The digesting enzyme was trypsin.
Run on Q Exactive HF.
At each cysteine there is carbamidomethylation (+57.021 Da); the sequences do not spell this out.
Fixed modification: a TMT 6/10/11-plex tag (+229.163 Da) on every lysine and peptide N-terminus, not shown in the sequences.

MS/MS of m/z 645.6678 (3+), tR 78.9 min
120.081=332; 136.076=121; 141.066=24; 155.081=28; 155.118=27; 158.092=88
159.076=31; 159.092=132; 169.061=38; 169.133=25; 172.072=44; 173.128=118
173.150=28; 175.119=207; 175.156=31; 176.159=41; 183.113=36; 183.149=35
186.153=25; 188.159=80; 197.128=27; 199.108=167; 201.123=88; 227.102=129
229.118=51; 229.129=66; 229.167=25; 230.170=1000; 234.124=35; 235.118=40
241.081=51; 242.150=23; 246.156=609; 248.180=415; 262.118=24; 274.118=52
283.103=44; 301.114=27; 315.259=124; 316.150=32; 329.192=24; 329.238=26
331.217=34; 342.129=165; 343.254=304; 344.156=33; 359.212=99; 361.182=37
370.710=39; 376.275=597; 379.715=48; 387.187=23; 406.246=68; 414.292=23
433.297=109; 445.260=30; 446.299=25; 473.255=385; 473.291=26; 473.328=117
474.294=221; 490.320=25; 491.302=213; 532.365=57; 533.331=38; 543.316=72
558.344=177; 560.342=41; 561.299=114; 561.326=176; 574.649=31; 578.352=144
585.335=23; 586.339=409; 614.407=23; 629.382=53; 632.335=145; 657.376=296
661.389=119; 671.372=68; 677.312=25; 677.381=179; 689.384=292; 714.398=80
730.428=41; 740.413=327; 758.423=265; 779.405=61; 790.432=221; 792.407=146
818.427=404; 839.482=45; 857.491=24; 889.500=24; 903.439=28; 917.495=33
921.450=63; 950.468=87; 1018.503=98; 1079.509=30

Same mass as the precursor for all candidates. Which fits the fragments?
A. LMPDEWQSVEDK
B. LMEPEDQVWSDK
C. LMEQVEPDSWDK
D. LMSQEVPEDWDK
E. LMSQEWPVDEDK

(D)
How many b and y ions match? 5 for A, 5 for B, 6 for C, 13 for D and 8 for E.

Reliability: very strong, 99%
Explained peaks:
- 159.09: W immonium
- 230.17: tag ion
- 246.16: y2^2
- 315.26: a1
- 342.13: PED internal
- 343.25: b1
- 376.28: y1
- 446.30: a2
- 473.29: y2-18
- 474.29: b2
- 491.30: y2
- 533.33: a3
- 543.32: b3-18
- 561.33: b3
- 661.39: a4
- 671.37: b4-18
- 677.38: y3
- 689.38: b4
- 790.43: a5
- 792.41: y4
- 818.43: b5
- 889.50: a6
- 903.44: y5-18
- 917.50: b6
- 921.45: y5
- 1018.50: y6